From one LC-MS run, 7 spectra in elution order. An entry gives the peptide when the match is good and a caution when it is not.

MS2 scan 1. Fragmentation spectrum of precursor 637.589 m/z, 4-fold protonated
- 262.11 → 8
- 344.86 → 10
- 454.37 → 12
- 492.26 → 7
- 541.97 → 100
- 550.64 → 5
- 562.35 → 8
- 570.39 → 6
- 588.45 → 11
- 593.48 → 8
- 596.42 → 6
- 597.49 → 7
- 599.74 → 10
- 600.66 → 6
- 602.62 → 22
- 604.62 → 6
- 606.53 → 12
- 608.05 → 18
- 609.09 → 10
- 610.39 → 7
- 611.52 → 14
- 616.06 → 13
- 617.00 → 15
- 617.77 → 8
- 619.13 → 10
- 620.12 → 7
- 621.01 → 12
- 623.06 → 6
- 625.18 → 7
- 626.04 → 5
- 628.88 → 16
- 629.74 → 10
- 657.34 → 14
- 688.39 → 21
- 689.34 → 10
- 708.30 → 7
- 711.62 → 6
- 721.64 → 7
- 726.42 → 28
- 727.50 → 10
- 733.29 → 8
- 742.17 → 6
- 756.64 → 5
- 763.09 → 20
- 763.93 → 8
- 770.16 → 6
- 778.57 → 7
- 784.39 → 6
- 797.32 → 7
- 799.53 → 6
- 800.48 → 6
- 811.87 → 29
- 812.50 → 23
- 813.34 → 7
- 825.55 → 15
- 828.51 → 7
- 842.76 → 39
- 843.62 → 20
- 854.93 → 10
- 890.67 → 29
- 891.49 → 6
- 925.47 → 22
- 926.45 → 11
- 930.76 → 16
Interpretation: QYRYDAKPPEFLLTHPVTESR (0.95)
Elemental formula: C116H175N31O34
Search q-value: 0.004
Neutral mass: 2546.327 Da
Marked peaks:
- 262.11 → 8 <y2>
- 344.86 → 10 <y6++>
- 454.37 → 12 <none>
- 492.26 → 7 <y4>
- 541.97 → 100 <y14+++>
- 550.64 → 5 <none>
- 562.35 → 8 <none>
- 570.39 → 6 <none>
- 588.45 → 11 <none>
- 593.48 → 8 <none>
- 596.42 → 6 <none>
- 597.49 → 7 <none>
- 599.74 → 10 <none>
- 600.66 → 6 <none>
- 602.62 → 22 <none>
- 604.62 → 6 <none>
- 606.53 → 12 <none>
- 608.05 → 18 <none>
- 609.09 → 10 <none>
- 610.39 → 7 <none>
- 611.52 → 14 <b4>
- 616.06 → 13 <b10-H2O++>
- 617.00 → 15 <none>
- 617.77 → 8 <none>
- 619.13 → 10 <none>
- 620.12 → 7 <none>
- 621.01 → 12 <b15+++>
- 623.06 → 6 <none>
- 625.18 → 7 <none>
- 626.04 → 5 <none>
- 628.88 → 16 <none>
- 629.74 → 10 <none>
- 657.34 → 14 <none>
- 688.39 → 21 <y6>
- 689.34 → 10 <y6 isotope>
- 708.30 → 7 <b5-H2O>
- 711.62 → 6 <none>
- 721.64 → 7 <none>
- 726.42 → 28 <b5>
- 727.50 → 10 <b5 isotope>
- 733.29 → 8 <none>
- 742.17 → 6 <none>
- 756.64 → 5 <none>
- 763.09 → 20 <none>
- 763.93 → 8 <none>
- 770.16 → 6 <none>
- 778.57 → 7 <none>
- 784.39 → 6 <none>
- 797.32 → 7 <b6>
- 799.53 → 6 <none>
- 800.48 → 6 <none>
- 811.87 → 29 <b13++ or y14++>
- 812.50 → 23 <none>
- 813.34 → 7 <none>
- 825.55 → 15 <y7>
- 828.51 → 7 <none>
- 842.76 → 39 <none>
- 843.62 → 20 <none>
- 854.93 → 10 <none>
- 890.67 → 29 <none>
- 891.49 → 6 <none>
- 925.47 → 22 <b7>
- 926.45 → 11 <none>
- 930.76 → 16 <b15++>

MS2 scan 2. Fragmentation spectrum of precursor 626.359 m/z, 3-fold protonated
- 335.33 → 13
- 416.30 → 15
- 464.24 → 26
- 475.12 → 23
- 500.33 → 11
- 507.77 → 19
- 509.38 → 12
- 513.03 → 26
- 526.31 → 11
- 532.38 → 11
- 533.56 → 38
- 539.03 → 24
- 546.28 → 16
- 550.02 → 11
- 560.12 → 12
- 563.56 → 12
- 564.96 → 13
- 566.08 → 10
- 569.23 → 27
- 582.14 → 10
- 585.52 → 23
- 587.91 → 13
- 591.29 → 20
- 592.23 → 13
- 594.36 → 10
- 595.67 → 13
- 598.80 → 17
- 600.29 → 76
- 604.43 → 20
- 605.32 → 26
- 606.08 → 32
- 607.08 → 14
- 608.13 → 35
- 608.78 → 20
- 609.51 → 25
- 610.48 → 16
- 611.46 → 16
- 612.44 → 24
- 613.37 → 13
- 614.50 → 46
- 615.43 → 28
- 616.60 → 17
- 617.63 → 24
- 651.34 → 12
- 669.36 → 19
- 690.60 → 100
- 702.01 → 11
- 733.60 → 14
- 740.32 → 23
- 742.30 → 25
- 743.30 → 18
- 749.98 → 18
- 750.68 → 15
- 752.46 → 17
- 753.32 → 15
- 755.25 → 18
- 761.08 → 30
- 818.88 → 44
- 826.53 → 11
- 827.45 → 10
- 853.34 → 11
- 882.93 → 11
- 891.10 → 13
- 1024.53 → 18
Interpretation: IQAIREALELAGHSNVR (0.85)
Elemental formula: C80H137N27O25
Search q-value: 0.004
Neutral mass: 1876.055 Da
Marked peaks:
- 335.33 → 13 <none>
- 416.30 → 15 <none>
- 464.24 → 26 <none>
- 475.12 → 23 <y4>
- 500.33 → 11 <none>
- 507.77 → 19 <none>
- 509.38 → 12 <none>
- 513.03 → 26 <b9++>
- 526.31 → 11 <none>
- 532.38 → 11 <none>
- 533.56 → 38 <none>
- 539.03 → 24 <none>
- 546.28 → 16 <none>
- 550.02 → 11 <none>
- 560.12 → 12 <none>
- 563.56 → 12 <none>
- 564.96 → 13 <none>
- 566.08 → 10 <none>
- 569.23 → 27 <b10++>
- 582.14 → 10 <none>
- 585.52 → 23 <none>
- 587.91 → 13 <none>
- 591.29 → 20 <none>
- 592.23 → 13 <none>
- 594.36 → 10 <none>
- 595.67 → 13 <none>
- 598.80 → 17 <none>
- 600.29 → 76 <none>
- 604.43 → 20 <none>
- 605.32 → 26 <none>
- 606.08 → 32 <none>
- 607.08 → 14 <none>
- 608.13 → 35 <none>
- 608.78 → 20 <none>
- 609.51 → 25 <none>
- 610.48 → 16 <none>
- 611.46 → 16 <none>
- 612.44 → 24 <y5>
- 613.37 → 13 <none>
- 614.50 → 46 <none>
- 615.43 → 28 <none>
- 616.60 → 17 <none>
- 617.63 → 24 <none>
- 651.34 → 12 <y6-H2O>
- 669.36 → 19 <y6>
- 690.60 → 100 <none>
- 702.01 → 11 <b13++>
- 733.60 → 14 <none>
- 740.32 → 23 <y7>
- 742.30 → 25 <none>
- 743.30 → 18 <none>
- 749.98 → 18 <none>
- 750.68 → 15 <none>
- 752.46 → 17 <none>
- 753.32 → 15 <none>
- 755.25 → 18 <none>
- 761.08 → 30 <none>
- 818.88 → 44 <y15++>
- 826.53 → 11 <none>
- 827.45 → 10 <none>
- 853.34 → 11 <y8>
- 882.93 → 11 <none>
- 891.10 → 13 <none>
- 1024.53 → 18 <b9>

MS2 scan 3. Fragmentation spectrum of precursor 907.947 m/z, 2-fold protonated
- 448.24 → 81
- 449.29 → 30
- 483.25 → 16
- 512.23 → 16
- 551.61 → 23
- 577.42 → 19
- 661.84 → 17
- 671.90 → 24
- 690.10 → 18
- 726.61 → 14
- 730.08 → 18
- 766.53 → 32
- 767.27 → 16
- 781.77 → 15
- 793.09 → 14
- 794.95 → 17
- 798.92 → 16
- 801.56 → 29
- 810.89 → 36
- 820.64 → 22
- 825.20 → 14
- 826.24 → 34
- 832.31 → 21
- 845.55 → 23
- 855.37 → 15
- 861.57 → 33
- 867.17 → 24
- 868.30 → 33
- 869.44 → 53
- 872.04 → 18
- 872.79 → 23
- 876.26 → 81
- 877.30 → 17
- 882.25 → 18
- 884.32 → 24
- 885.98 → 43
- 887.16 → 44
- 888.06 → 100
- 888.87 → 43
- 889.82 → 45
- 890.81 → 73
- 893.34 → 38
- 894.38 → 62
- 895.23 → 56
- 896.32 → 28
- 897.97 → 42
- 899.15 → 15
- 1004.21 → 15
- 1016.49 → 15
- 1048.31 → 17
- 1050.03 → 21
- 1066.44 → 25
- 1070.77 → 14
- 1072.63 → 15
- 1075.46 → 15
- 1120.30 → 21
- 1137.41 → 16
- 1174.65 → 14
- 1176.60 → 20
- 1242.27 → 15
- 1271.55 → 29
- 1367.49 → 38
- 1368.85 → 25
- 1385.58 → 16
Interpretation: unknown
Neutral mass: 1813.879 Da

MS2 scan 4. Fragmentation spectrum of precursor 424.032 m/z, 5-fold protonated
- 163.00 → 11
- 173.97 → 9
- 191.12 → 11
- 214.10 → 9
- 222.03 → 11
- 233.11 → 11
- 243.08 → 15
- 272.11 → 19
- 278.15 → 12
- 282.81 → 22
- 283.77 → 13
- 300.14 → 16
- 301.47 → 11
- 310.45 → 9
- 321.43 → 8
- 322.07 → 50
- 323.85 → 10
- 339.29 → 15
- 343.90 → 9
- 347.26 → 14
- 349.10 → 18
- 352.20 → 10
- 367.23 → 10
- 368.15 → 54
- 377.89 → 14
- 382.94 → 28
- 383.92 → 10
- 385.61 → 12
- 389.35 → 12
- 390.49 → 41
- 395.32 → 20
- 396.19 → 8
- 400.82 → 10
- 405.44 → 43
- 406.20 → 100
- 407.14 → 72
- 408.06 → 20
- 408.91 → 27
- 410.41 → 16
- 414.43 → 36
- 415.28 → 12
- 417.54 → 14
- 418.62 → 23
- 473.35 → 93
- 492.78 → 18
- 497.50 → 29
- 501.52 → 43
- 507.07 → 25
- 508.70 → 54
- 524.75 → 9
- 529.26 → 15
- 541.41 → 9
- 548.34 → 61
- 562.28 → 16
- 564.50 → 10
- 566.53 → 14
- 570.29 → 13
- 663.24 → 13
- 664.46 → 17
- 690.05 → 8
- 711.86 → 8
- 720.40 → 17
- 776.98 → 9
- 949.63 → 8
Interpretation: no confident match
Neutral mass: 2115.124 Da

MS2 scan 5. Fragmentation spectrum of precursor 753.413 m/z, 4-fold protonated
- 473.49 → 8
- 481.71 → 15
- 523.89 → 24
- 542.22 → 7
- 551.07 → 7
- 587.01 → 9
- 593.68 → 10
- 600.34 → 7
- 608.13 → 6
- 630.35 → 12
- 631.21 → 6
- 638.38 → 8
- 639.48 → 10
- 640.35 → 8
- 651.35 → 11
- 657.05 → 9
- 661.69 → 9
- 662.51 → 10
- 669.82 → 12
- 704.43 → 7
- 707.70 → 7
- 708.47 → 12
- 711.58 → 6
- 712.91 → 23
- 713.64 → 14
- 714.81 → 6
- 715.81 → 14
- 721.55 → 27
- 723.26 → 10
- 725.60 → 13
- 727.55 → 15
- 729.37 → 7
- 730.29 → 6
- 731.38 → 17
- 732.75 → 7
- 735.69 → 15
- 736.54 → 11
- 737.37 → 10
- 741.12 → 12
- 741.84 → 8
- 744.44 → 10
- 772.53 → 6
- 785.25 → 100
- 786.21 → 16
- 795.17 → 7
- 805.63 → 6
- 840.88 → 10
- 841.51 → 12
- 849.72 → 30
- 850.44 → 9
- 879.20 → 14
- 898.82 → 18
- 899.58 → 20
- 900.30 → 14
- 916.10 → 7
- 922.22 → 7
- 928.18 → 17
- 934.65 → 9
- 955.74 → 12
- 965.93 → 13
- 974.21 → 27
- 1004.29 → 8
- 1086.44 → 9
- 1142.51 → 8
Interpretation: unidentified
Neutral mass: 3009.623 Da

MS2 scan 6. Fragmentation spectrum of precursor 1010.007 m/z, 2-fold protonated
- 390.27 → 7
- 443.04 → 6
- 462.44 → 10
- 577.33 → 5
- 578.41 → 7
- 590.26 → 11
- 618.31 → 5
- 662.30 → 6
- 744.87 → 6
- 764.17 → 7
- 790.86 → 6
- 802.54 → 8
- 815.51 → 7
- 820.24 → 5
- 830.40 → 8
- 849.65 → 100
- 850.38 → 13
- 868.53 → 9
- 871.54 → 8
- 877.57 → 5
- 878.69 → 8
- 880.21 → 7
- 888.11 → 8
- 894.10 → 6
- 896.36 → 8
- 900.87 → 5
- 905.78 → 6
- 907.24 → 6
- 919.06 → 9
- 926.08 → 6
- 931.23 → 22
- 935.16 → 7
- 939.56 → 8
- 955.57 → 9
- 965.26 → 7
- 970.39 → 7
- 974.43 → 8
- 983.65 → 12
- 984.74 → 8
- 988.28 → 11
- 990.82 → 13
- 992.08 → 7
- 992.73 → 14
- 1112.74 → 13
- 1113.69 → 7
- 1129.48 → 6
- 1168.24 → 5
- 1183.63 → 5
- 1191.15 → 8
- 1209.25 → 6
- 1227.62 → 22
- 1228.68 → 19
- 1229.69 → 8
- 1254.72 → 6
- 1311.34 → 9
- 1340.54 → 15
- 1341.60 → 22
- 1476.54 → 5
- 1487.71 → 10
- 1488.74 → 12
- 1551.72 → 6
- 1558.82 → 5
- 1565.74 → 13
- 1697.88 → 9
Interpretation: ASYPLFLDEDYKDMLAK (0.99)
Elemental formula: C93H139N19O29S
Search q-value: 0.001
Neutral mass: 2017.999 Da
Marked peaks:
- 390.27 → 7 <none>
- 443.04 → 6 <none>
- 462.44 → 10 <y4>
- 577.33 → 5 <y5>
- 578.41 → 7 <none>
- 590.26 → 11 <none>
- 618.31 → 5 <none>
- 662.30 → 6 <none>
- 744.87 → 6 <none>
- 764.17 → 7 <none>
- 790.86 → 6 <none>
- 802.54 → 8 <none>
- 815.51 → 7 <none>
- 820.24 → 5 <none>
- 830.40 → 8 <none>
- 849.65 → 100 <y14++>
- 850.38 → 13 <y7-H2O>
- 868.53 → 9 <y7>
- 871.54 → 8 <none>
- 877.57 → 5 <none>
- 878.69 → 8 <none>
- 880.21 → 7 <none>
- 888.11 → 8 <none>
- 894.10 → 6 <none>
- 896.36 → 8 <none>
- 900.87 → 5 <none>
- 905.78 → 6 <none>
- 907.24 → 6 <none>
- 919.06 → 9 <none>
- 926.08 → 6 <none>
- 931.23 → 22 <y15++>
- 935.16 → 7 <none>
- 939.56 → 8 <none>
- 955.57 → 9 <none>
- 965.26 → 7 <none>
- 970.39 → 7 <none>
- 974.43 → 8 <none>
- 983.65 → 12 <y8>
- 984.74 → 8 <y8 isotope>
- 988.28 → 11 <none>
- 990.82 → 13 <none>
- 992.08 → 7 <none>
- 992.73 → 14 <none>
- 1112.74 → 13 <y9>
- 1113.69 → 7 <y9 isotope>
- 1129.48 → 6 <none>
- 1168.24 → 5 <none>
- 1183.63 → 5 <none>
- 1191.15 → 8 <none>
- 1209.25 → 6 <none>
- 1227.62 → 22 <y10>
- 1228.68 → 19 <y10 isotope>
- 1229.69 → 8 <none>
- 1254.72 → 6 <none>
- 1311.34 → 9 <none>
- 1340.54 → 15 <y11>
- 1341.60 → 22 <none>
- 1476.54 → 5 <none>
- 1487.71 → 10 <y12>
- 1488.74 → 12 <none>
- 1551.72 → 6 <none>
- 1558.82 → 5 <none>
- 1565.74 → 13 <none>
- 1697.88 → 9 <y14>

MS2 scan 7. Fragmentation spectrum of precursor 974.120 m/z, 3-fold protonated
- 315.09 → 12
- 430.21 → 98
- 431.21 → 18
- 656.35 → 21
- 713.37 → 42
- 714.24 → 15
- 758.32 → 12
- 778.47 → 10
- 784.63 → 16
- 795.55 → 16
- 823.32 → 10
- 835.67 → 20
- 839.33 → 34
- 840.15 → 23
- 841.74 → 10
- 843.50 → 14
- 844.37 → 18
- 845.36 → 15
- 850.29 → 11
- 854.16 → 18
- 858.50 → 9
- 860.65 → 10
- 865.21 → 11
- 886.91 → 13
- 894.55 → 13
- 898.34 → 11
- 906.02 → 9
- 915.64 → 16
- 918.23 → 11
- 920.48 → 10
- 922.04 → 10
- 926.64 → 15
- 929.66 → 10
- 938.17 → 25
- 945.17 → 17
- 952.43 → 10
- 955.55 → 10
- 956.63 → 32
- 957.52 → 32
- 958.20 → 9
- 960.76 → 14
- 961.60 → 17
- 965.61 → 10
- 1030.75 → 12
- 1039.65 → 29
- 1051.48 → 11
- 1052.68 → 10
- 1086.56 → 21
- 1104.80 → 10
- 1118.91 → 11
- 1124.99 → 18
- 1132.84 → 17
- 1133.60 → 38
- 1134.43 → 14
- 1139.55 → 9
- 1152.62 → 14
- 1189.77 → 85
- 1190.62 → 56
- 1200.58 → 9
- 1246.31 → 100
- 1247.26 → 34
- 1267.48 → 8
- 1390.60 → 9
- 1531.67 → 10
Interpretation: QGSGNFGFNAATDTYGDMIEMGILDPAK (0.90)
Elemental formula: C126H190N32O44S2
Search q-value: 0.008
Neutral mass: 2919.338 Da
Marked peaks:
- 315.09 → 12 <y3>
- 430.21 → 98 <y4>
- 431.21 → 18 <y4 isotope>
- 656.35 → 21 <y6>
- 713.37 → 42 <y7>
- 714.24 → 15 <y7 isotope>
- 758.32 → 12 <none>
- 778.47 → 10 <none>
- 784.63 → 16 <none>
- 795.55 → 16 <none>
- 823.32 → 10 <none>
- 835.67 → 20 <none>
- 839.33 → 34 <none>
- 840.15 → 23 <none>
- 841.74 → 10 <none>
- 843.50 → 14 <b17-H2O++>
- 844.37 → 18 <y8>
- 845.36 → 15 <none>
- 850.29 → 11 <none>
- 854.16 → 18 <none>
- 858.50 → 9 <none>
- 860.65 → 10 <none>
- 865.21 → 11 <none>
- 886.91 → 13 <none>
- 894.55 → 13 <none>
- 898.34 → 11 <none>
- 906.02 → 9 <none>
- 915.64 → 16 <none>
- 918.23 → 11 <none>
- 920.48 → 10 <none>
- 922.04 → 10 <none>
- 926.64 → 15 <none>
- 929.66 → 10 <none>
- 938.17 → 25 <none>
- 945.17 → 17 <none>
- 952.43 → 10 <a10>
- 955.55 → 10 <none>
- 956.63 → 32 <none>
- 957.52 → 32 <none>
- 958.20 → 9 <none>
- 960.76 → 14 <none>
- 961.60 → 17 <none>
- 965.61 → 10 <b19-H2O++>
- 1030.75 → 12 <none>
- 1039.65 → 29 <none>
- 1051.48 → 11 <b11>
- 1052.68 → 10 <none>
- 1086.56 → 21 <y10>
- 1104.80 → 10 <none>
- 1118.91 → 11 <none>
- 1124.99 → 18 <none>
- 1132.84 → 17 <b22++>
- 1133.60 → 38 <none>
- 1134.43 → 14 <none>
- 1139.55 → 9 <none>
- 1152.62 → 14 <b12>
- 1189.77 → 85 <b23++>
- 1190.62 → 56 <none>
- 1200.58 → 9 <y11-NH3>
- 1246.31 → 100 <b24++>
- 1247.26 → 34 <none>
- 1267.48 → 8 <b13>
- 1390.60 → 9 <none>
- 1531.67 → 10 <b15>

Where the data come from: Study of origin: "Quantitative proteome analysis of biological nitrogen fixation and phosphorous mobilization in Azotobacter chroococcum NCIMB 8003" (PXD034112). Sample details: organism: Azotobacter chroococcum; strain: NCIMB 8003; material: cells. Peptides were generated by digestion with trypsin. Tandem mass spectra were obtained on Orbitrap Fusion by means of CID fragmentation. Fragment masses are of low resolution, good to about 0.5 m/z.